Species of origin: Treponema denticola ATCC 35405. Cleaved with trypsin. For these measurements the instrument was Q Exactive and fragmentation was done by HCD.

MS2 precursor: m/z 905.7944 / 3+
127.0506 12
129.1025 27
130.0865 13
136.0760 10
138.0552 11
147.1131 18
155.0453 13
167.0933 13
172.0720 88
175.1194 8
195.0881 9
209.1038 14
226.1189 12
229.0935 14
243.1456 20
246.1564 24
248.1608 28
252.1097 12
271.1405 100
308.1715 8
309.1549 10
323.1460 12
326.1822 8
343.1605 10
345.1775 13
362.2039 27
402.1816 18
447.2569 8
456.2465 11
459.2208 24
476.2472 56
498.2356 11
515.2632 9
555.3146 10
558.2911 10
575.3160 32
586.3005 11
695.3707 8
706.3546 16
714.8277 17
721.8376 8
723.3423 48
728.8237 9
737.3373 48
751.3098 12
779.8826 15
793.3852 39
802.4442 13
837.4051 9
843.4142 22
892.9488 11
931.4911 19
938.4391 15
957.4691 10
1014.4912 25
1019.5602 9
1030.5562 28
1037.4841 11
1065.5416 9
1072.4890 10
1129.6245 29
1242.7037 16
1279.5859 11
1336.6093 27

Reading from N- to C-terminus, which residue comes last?
Lysine, i.e. K.

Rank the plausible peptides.
GNVMLAHNAENQGHLVVENIVNNTK
Certainty: 0.99

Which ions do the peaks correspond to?
y1-18 129.1025, y1-17 130.0865, y1 147.1131, b2-17 155.0453, int(GH-28) 167.0933, b2 172.0720, int(GH) 195.0881, int(AH) 209.1038, int(NN) 229.0935, a3 243.1456, y2 248.1608, int(HN) 252.1097, b3 271.1405, int(GHL) 308.1715, int(AHN) 323.1460, int(VEN) 343.1605, y3-17 345.1775, y3 362.2039, b4 402.1816, int(VENI) 456.2465, y4-17 459.2208, y4 476.2472, b5-17 498.2356, b5 515.2632, y5-17 558.2911, y5 575.3160, b6 586.3005, b14-17^2+ 728.8237, b14^2+ 737.3373, y7 802.4442, b8 837.4051, b16^2+ 843.4142, b17^2+ 892.9488, y8 931.4911, b18^2+ 957.4691, b19^2+ 1014.4912, y9 1030.5562, b10 1037.4841, y19^2+ 1065.5416, y10 1129.6245, y11 1242.7037, b12 1279.5859, b13 1336.6093

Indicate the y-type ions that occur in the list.
y1, y2, y3, y4, y5, y7, y8, y9, y10, y11 and y19.

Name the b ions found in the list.
b2, b3, b4, b5, b6, b8, b10, b12, b13, b14, b16, b17, b18 and b19.